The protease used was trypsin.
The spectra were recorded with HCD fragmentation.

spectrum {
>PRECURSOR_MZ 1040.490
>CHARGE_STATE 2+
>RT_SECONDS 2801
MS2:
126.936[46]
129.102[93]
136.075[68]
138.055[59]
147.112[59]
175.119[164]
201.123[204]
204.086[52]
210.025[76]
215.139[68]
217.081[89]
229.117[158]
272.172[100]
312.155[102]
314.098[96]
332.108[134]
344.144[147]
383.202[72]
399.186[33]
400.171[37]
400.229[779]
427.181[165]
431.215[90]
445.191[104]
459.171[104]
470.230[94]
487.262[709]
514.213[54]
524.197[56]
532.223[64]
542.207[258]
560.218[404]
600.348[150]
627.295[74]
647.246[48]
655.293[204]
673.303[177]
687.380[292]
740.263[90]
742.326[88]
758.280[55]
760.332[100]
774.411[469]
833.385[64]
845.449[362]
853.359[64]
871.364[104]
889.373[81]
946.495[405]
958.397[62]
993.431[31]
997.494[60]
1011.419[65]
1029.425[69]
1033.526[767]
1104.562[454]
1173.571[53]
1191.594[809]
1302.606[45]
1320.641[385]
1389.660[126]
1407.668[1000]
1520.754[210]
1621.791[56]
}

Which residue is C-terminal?
Arginine [R].

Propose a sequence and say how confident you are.
#1 DLDDTLSESASTASSLSPQR: secure, 99%

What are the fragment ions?
- y1, 175.119
- a2, 201.123
- int TL, 215.139
- int DT, 217.081
- b2, 229.117
- int DDT-H2O, 314.098
- int DDT, 332.108
- b3, 344.144
- y3-NH3, 383.202
- y3, 400.229
- int TLSE, 431.215
- int LDDT, 445.191
- b4, 459.171
- y4-NH3, 470.230
- y4, 487.262
- a5, 532.223
- b5-H2O, 542.207
- b5, 560.218
- y5, 600.348
- b6-H2O, 655.293
- b6, 673.303
- y6, 687.380
- b7-H2O, 742.326
- b7, 760.332
- y7, 774.411
- y8, 845.449
- b8-H2O, 871.364
- b8, 889.373
- y9, 946.495
- b9-H2O, 958.397
- b10-H2O, 1029.425
- y10, 1033.526
- y11, 1104.562
- y12-H2O, 1173.571
- y12, 1191.594
- y13, 1320.641
- y14-H2O, 1389.660
- y14, 1407.668
- y15, 1520.754
- y16, 1621.791

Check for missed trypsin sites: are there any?
Count: 0.